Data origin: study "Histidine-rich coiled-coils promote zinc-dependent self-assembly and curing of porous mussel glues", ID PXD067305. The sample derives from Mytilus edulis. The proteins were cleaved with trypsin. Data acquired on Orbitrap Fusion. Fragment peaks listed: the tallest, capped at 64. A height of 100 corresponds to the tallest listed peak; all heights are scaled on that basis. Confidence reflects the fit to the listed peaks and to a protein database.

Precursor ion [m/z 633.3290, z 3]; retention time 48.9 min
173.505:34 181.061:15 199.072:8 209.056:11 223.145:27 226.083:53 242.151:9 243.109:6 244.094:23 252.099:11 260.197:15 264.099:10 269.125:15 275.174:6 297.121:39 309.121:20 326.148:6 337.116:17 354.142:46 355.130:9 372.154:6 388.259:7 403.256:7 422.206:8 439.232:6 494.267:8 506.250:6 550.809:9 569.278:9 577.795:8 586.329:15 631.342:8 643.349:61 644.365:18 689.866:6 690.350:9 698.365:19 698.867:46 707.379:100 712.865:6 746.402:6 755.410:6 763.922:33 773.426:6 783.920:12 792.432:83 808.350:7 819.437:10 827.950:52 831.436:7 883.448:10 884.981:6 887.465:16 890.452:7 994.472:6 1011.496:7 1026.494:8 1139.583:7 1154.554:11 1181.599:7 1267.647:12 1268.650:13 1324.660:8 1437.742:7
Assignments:
y2 260.197
y3 403.256
y5 631.342
y8++ 494.267
y9++ 550.809
y10++ 586.329
y11++ 643.349
y12++ 707.379
y13++ 763.922
y14++ 792.432
y15++ 827.950
y16++ 884.981
b2 244.094
b4 372.154
b12 1267.647
y12-NH3++ 698.867
y13-NH3++ 755.410
y14-NH3++ 783.920
y15-NH3++ 819.437
b2-H2O 226.083
b3-H2O 297.121
b4-H2O 354.142
b4-NH3 355.130
int. LQ 242.151
int. QN 243.109
b12 isotope 1268.650
Candidate: ENAGLQNALREANNE(me)LK
Est. probability: 90%
Next best: none
PTMs: methylation on E15
Calculated mass: 1896.9654 Da
Share of listed intensity explained: 63%
Cleavages seen: 12 of 16
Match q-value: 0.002
From protein: Paramyosin (MEDL_24660, A0A8S3RM96)
Taxon: Mytilus edulis
Measured neutral mass: 1896.965 Da
Residues whose order the peaks leave open: R10-A12, L16-K17